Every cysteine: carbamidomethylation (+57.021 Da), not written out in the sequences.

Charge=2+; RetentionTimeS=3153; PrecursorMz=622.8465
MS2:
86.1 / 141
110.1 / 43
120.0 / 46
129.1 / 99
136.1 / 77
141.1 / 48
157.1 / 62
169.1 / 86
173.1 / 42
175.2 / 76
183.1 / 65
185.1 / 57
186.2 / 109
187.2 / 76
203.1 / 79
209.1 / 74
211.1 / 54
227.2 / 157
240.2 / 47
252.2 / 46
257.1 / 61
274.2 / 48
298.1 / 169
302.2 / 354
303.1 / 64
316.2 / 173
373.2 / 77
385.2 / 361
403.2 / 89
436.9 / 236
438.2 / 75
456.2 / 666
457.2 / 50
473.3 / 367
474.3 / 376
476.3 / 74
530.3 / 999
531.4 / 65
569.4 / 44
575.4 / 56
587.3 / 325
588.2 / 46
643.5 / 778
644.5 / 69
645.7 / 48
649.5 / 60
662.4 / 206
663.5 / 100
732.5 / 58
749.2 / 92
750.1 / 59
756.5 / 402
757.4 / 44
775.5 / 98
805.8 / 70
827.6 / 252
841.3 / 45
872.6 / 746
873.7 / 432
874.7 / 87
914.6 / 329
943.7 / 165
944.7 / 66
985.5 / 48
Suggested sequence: SDVAPLSVSTIR
Confidence: confident
PTMs: none
Chemical formula: C53H93N15O19
Calculated monoisotopic mass: 1243.6772 Da
Share of listed intensity explained: 29%
Bond coverage: 7 of 11
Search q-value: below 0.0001
Taxon: Toxoplasma gondii
Neutral mass: 1243.678 Da
Order taken from the database: S1-D2, S9-R12
Annotated peaks: 872.6 is y8 | 873.7 is y8 isotope | 302.2 is b3 | 436.9 is y8++ | 662.4 is y6 | 943.7 is y9 | 86.1 is imm. L/I | 663.5 is y6 isotope | 775.5 is y7 | 203.1 is b2 | 373.2 is b4 | 476.3 is y4 | 944.7 is y9 isotope | 157.1 is y1-H2O | 185.1 is b2-H2O | 575.4 is y5 | 274.2 is a3

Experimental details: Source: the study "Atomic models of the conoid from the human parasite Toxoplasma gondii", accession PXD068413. Sample species: Toxoplasma gondii. Digest: trypsin. Instrument for these spectra: Orbitrap Eclipse. Fragment m/z values are accurate only to about 0.5.